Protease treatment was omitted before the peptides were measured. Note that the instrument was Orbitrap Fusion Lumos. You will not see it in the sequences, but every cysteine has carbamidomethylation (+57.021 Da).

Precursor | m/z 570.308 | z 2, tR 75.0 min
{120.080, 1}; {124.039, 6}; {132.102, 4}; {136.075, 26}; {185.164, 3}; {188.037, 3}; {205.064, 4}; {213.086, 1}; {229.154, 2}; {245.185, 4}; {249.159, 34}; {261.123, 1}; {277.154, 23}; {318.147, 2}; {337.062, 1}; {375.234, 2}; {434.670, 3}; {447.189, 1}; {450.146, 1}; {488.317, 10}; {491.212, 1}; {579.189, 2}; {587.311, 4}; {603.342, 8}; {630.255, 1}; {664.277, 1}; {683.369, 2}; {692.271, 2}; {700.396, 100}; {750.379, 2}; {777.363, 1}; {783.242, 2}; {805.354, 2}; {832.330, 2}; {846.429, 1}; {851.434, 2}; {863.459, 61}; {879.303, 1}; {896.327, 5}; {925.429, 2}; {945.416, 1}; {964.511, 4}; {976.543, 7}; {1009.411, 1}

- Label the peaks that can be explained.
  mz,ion
132.102,y1
375.234,y3
488.317,y4
603.342,y5
700.396,y6
863.459,y7
976.543,y8
277.154,b2
683.369,y6-NH3
846.429,y7-NH3
249.159,a2
213.086,int. PD
261.123,int. YP
136.075,immonium Y

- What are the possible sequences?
  YLYPDLSRL
Assignment confidence: very strong